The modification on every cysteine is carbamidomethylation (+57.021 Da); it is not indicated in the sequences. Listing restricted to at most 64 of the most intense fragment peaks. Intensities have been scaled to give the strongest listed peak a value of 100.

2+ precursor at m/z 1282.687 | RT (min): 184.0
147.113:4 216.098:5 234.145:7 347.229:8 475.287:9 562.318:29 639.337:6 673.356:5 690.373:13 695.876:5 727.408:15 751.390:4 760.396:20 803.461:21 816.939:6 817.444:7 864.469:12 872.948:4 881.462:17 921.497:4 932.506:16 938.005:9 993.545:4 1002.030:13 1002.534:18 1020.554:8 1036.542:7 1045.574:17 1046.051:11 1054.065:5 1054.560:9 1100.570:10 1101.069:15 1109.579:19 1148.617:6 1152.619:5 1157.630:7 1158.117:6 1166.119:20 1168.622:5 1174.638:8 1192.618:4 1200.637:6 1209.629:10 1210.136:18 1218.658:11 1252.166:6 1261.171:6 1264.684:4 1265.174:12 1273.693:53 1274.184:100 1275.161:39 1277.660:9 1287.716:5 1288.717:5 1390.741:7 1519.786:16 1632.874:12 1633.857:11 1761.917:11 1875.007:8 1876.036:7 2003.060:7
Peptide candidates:
1. EVTQLRHGVQELEIELQSQLSK (prob. 99%)
Modified residues: none | Calculated mass: 2563.3606 Da | Matched intensity: 79% | From protein: Keratin, type I cytoskeletal 9 (KRT9, P35527) | Location: 369-390 | Residues the ladder does not order: E1-V2, T3-R6
Fragment ions: 147.11 [y(1)], 216.10 [QS internal], 234.15 [y(2)], 347.23 [y(3)], 475.29 [y(4)], 562.32 [y(5)], 639.34 [b(11)^2], 673.36 [y(6)-17], 690.37 [y(6)], 695.88 [b(12)^2], 727.41 [b(6)], 751.39 [b(13)-18^2], 760.40 [b(13)^2], 803.46 [y(7)], 816.94 [b(14)^2], 817.44 [b(14)^2 isotope], 864.47 [b(7)], 872.95 [b(15)-17^2], 881.46 [b(15)^2], 921.50 [b(8)], 932.51 [y(8)], 938.01 [b(16)^2], 1002.03 [b(17)^2], 1002.53 [b(17)^2 isotope], 1020.55 [b(9)], 1036.54 [b(18)-18^2], 1100.57 [b(19)-18^2], 1101.07 [b(19)-17^2], 1109.58 [b(19)^2], 1148.62 [b(10)], 1166.12 [b(20)^2], 1168.62 [y(20)^2], 1174.64 [y(10)], 1200.64 [b(21)-18^2], 1209.63 [b(21)^2], 1210.14 [b(21)^2 isotope], 1273.69 [p-18^2], 1274.18 [p-17^2], 1277.66 [b(11)], 1287.72 [y(11)], 1288.72 [y(11) isotope], 1390.74 [b(12)], 1519.79 [b(13)], 1632.87 [b(14)], 1761.92 [b(15)], 1875.01 [b(16)], 2003.06 [b(17)]

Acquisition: In terms of species, the sample is from Homo sapiens. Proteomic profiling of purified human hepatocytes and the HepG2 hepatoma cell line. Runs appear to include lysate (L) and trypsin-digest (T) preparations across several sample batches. Sample conditions: method: Q Exactive, LC-MS/MS. Proteins were cut into peptides with trypsin. The experiment used HCD for fragmentation.